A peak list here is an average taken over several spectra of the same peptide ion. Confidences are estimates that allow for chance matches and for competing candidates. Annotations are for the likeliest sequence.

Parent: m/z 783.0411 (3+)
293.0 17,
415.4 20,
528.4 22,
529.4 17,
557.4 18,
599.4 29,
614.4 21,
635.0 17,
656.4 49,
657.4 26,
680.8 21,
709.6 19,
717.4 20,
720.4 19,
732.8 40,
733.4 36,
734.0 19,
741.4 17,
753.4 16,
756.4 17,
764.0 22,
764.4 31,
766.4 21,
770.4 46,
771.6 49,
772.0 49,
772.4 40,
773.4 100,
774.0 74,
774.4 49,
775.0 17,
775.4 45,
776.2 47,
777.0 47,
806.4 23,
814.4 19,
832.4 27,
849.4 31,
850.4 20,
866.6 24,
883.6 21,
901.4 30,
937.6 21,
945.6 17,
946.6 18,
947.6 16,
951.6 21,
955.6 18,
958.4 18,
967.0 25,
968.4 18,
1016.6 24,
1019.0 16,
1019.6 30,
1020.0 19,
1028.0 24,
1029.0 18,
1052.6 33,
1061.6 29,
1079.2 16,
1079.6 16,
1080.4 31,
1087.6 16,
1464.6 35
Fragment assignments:
415.4 → y4
528.4 → y5 +I
599.4 → y6 +A
656.4 → y7 +G
770.4 → y8 +N
883.6 → y9 +L
635.0 → y13^2+
814.4 → y16^2+ +ETE
946.6 → y18^2+ +TY
1028.0 → y19^2+ +Y
293.0 → b2 +YE
720.4 → b5 +YTY
849.4 → b6 +E
1464.6 → b12
732.8 → b12^2+
967.0 → b17^2+
1052.6 → b19^2+ +NG
753.4 → y8-NH3
1019.0 → y19-H2O^2+
901.4 → b16-H2O^2+
937.6 → y18-H2O^2+ or y10-NH3
777.0 → prec-H2O^3+
657.4 → y7 13C
850.4 → b6 13C
Proposed sequence: YEYTYETESLNALNGAINGPK - near certain, 99%
Monoisotopic mass: 2346.1016 Da | Backbone bonds with an ion: 12 of 20 | Order taken from the database: Y1-E2, T4-Y5, T7-E8, S9-A12, N18-G19, P20-K21

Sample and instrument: Derived from Danio rerio. Fragmentation was carried out by CID. Low-resolution MS/MS; allow 0.5 m/z on fragment masses.